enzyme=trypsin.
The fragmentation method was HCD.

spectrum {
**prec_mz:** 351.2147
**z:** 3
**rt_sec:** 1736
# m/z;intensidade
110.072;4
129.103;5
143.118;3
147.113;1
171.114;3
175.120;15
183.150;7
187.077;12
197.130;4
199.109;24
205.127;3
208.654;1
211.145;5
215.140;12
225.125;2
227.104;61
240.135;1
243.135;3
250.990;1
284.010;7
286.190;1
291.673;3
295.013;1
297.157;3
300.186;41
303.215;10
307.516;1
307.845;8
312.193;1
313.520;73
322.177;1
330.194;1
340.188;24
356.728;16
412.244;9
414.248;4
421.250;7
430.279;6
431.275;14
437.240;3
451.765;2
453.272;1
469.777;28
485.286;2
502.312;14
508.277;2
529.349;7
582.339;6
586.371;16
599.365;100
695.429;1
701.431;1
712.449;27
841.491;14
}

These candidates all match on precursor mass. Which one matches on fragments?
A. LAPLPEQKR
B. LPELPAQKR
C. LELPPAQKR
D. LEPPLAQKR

Best fit: B
b and y ions that find a matching peak: 4 for A, 14 for B, 9 for C and 10 for D.

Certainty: 99%
Marked peaks: [(175.120, "y1"), (183.150, "a2"), (199.109, "int PE-CO"), (211.145, "b2"), (215.140, "int EL-CO"), (225.125, "int EL-H2O"), (227.104, "int PE"), (243.135, "int EL"), (286.190, "y2-NH3"), (291.673, "y5-NH3++"), (297.157, "int PAQ"), (300.186, "y5++"), (303.215, "y2"), (312.193, "a3"), (313.520, "y8+++"), (322.177, "b3-H2O"), (340.188, "b3"), (356.728, "y6++"), (412.244, "y7-H2O++"), (414.248, "y3-NH3"), (421.250, "y7++"), (431.275, "y3"), (437.240, "int PELP"), (453.272, "b4"), (469.777, "y8++"), (485.286, "y4-NH3"), (502.312, "y4"), (508.277, "int PELPA"), (582.339, "y5-NH3"), (599.365, "y5"), (695.429, "y6-NH3"), (712.449, "y6"), (841.491, "y7")]